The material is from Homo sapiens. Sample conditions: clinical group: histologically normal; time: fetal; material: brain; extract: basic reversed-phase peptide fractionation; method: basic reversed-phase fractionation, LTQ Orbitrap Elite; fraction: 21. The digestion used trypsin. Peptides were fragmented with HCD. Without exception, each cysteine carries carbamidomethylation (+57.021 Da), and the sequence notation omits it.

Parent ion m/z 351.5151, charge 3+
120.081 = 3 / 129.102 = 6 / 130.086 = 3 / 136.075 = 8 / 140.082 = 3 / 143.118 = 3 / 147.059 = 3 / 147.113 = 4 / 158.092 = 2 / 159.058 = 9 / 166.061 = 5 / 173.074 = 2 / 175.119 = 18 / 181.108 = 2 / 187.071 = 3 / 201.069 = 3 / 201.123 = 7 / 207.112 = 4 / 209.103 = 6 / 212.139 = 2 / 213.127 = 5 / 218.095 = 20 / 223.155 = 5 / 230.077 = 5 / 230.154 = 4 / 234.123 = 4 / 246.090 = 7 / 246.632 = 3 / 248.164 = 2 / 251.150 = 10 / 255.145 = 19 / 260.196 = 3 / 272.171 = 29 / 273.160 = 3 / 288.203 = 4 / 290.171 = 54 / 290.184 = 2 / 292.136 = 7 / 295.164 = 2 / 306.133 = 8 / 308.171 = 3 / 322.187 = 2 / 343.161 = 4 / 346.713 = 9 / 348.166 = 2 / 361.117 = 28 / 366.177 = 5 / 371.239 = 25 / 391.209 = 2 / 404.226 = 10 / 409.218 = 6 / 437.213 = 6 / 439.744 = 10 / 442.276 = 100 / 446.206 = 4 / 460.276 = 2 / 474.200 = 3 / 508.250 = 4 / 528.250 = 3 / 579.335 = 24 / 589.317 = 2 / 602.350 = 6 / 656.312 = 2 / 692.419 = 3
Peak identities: {"y1 +R": 175.119, "y2 +P": 272.171, "y3 +V": 371.239, "y4 +A": 442.276, "y5 +H": 579.335, "y5^2+": 290.171, "y6 +L": 692.419, "y6^2+": 346.713, "y7^2+ +D": 404.226, "y8^2+ +A": 439.744, "b2 +(carb)-MA": 246.090, "b3 +D": 361.117, "b4 +L": 474.200, "b5^2+ +H": 306.133, "y1-NH3": 158.092, "y2-NH3": 255.145, "y4-NH3^2+": 213.127, "a1": 147.059, "a2": 218.095, "a4": 446.206, "internal-HA-CO": 181.108, "internal-AD": 187.071, "internal-HA": 209.103, "internal-LH-CO": 223.155, "internal-LH": 251.150, "internal-HAV": 308.171, "internal-LHA": 322.187, "internal-DLH": 366.177, "internal-ADLH": 437.213}
Putative peptide: (carb)-MADLHAVPR [very strong, 99%]
PTMs: carbamylation on the N-terminus | Molecular formula: C44H73N15O13S | Precursor error: +0.2 ppm | Share of listed intensity explained: 76% | Bonds covered: 8 of 8 | Precursor neutral mass: 1051.523 Da | Residues whose order the peaks leave open: none